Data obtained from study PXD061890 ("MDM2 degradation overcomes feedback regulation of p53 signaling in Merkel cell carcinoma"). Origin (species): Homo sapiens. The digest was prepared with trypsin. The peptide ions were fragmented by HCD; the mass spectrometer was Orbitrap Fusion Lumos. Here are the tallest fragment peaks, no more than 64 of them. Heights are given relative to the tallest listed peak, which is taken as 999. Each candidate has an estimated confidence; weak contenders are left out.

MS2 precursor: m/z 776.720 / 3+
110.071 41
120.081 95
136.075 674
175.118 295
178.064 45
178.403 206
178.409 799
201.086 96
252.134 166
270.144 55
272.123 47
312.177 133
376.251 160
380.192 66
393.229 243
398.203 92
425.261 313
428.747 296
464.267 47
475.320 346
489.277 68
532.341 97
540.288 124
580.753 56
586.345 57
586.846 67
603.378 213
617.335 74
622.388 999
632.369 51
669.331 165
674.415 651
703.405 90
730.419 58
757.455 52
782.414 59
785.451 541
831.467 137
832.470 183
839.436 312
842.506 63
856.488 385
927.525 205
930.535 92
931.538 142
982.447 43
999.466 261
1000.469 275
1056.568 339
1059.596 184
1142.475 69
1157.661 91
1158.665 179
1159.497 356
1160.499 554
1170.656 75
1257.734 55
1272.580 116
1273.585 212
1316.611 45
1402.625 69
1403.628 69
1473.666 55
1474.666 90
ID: [TMTpro]-AVFYAAEIC[Carbamidomethyl]C[Carbamidomethyl]GLEDLHR - 99%
Molecular formula: C96[13C]7H159N25[15N]2O30S2
Theoretical neutral mass: 2327.1363 Da
Explained intensity: 53%
Protein match: G protein-coupled receptor kinase 6 (GRK6, P43250)
Protein's organism: Homo sapiens
Order taken from the database: none
Peak identities: H immonium = 110.071, F immonium = 120.081, Y immonium = 136.075, y1 = 175.118, internal AE = 201.086, internal AAE = 272.123, y2 = 312.177, b1 = 376.251, y3 = 425.261, b2 = 475.320, y4 = 540.288, b3 = 622.388, y5 = 669.331, a4 = 757.455, y6 = 782.414, b4 = 785.451, y7 = 839.436, b5 = 856.488, b6 = 927.525, y8-NH3 = 982.447, y8 = 999.466, y8 isotope = 1000.469, b7 = 1056.568, y9-NH3 = 1142.475, y9 = 1159.497, y10 = 1272.580